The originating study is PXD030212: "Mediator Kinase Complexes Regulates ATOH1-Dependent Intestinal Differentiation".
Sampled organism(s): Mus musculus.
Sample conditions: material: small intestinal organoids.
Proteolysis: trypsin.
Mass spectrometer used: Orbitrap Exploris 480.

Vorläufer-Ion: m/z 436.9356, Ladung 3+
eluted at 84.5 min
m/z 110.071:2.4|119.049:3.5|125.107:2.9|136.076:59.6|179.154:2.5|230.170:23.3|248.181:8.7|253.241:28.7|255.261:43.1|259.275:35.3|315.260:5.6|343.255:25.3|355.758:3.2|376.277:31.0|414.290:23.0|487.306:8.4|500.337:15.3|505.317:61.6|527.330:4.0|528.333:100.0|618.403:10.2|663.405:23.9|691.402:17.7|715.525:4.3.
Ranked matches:
- (+229.16)-LANYLEK(+229.16): 0.99
Mods: a TMT 6/10/11-plex tag on the N-terminus and a TMT 6/10/11-plex tag on K7
Monoisotopic mass: 1307.7855 Da
Precursor mass error: -0.4 ppm
Bond coverage: 6 of 6
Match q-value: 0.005
Measured neutral mass: 1307.785 Da
Stretches of unproven order: none
Ion assignments: b3 = 528.333; y2 = 505.317; Imm-Y = 136.076; y1 = 376.277; b1 = 343.255; a4 = 663.405; tag ion = 230.170; b2 = 414.290; b4 = 691.402; a3 = 500.337; y3 = 618.403; y2-H2O = 487.306; a1 = 315.260